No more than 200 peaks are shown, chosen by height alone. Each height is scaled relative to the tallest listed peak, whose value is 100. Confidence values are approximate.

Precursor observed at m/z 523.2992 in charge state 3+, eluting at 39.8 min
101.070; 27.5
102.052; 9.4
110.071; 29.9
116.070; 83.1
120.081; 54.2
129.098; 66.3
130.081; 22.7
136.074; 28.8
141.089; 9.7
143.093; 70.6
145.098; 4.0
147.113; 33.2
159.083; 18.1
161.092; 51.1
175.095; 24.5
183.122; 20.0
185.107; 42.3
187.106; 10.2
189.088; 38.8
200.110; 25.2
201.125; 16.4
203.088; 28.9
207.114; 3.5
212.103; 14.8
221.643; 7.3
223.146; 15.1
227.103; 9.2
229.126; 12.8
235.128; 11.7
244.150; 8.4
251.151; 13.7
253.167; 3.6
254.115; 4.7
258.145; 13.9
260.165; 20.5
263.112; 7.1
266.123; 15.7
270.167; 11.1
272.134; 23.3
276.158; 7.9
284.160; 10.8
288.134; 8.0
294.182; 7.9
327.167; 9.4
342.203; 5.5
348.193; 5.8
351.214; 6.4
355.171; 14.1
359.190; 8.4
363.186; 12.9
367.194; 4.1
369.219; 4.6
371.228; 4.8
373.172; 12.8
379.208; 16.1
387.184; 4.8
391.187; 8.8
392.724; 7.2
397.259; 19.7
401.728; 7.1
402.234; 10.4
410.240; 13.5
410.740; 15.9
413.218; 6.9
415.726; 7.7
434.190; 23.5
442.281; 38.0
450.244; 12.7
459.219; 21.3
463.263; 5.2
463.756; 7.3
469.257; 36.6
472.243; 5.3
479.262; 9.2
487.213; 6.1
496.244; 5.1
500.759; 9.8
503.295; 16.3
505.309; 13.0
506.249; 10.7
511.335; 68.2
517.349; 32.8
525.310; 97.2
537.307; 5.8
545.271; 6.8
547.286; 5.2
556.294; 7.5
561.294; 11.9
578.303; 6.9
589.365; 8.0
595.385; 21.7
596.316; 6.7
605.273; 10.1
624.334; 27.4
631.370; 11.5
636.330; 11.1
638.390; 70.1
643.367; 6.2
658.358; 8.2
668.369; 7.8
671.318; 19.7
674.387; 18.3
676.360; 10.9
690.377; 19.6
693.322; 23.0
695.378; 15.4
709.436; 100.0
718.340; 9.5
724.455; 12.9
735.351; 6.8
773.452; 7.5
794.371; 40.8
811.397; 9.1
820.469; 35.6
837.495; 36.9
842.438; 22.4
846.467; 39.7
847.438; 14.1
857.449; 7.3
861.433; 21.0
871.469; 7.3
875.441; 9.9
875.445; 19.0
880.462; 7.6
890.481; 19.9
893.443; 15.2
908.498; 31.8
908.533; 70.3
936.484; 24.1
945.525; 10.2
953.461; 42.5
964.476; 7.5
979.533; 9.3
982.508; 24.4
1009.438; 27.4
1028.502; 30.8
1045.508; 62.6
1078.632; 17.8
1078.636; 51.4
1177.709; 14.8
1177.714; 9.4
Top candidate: STTTVGLAQALGAHLK (0.99)
Theoretical neutral mass: 1566.8730 Da | Error: +1.8 ppm | Backbone bonds with an ion: 10 of 15 | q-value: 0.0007 | Neutral mass: 1566.876 Da | Stretches of unproven order: S1-T2, G6-L7, G12-A13, H14-L15
Assigned peaks: imm. Q = 101.070; imm. H = 110.071; y1+ = 147.113; a2+ = 161.092; b2+ = 189.088; internal TVG = 258.145; internal GAH = 266.123; internal TTVG = 359.190; a4+ = 363.186; internal TVGL = 371.228; b4-H2O+ = 373.172; internal LGAH = 379.208; b4+ = 391.187; y3+ = 397.259; y8-NH3++ = 410.740; b5-H2O+ = 472.243; y5+ = 525.310; y12++ = 589.365; y13-NH3++ = 631.370; y6+ = 638.390; y7+ = 709.436; y8-NH3+ = 820.469; y8+ = 837.495; b9-NH3+ = 842.438; y9+ = 908.533; y11+ = 1078.636; y12+ = 1177.709

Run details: Cleaved with trypsin.